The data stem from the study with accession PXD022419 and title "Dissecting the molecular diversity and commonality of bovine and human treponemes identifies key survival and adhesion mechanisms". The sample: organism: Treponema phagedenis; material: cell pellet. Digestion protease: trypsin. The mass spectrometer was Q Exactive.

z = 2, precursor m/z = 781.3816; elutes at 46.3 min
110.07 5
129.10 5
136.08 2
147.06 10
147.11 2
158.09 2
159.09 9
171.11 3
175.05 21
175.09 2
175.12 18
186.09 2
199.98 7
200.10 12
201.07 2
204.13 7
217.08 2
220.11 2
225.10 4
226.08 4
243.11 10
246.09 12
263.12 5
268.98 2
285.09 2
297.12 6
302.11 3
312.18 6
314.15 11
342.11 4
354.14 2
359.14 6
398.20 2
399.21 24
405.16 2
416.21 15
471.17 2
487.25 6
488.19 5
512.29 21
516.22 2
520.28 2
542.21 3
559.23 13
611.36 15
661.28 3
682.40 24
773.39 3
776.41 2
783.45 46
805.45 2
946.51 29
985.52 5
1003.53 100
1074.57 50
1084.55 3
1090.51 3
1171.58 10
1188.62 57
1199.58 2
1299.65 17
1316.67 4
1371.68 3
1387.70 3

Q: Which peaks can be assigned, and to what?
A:
  1003.53 y9
  1188.62 y11
  1074.57 y10
  783.45 y7
  946.51 y8
  399.21 y3
  682.40 y6
  175.05 b1
  512.29 y4
  175.12 y1
  1299.65 y12-NH3
  611.36 y5
  559.23 b5
  200.10 internal AQ
  246.09 b2
  314.15 internal AQN
  147.06 a1
  243.11 internal QN
  1171.58 y11-NH3
  312.18 y2
  488.19 b4
  985.52 y9-H2O
  110.07 H immonium
  225.10 internal SH
  1316.67 y12
  171.11 internal AV
  1387.70 y13
  542.21 b5-NH3
  186.09 internal NA
  136.08 Y immonium
  158.09 y1-NH3
  471.17 b4-NH3

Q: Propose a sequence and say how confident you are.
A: [Carbamyl]-MAQNAGYTAVISHR
Confidence: 90%

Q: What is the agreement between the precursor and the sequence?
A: The theoretical value, m/z 781.3806, yields a relative error of +1.2 ppm.

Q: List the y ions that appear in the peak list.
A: y1, y2, y3, y4, y5, y6, y7, y8, y9, y10, y11, y12 and y13.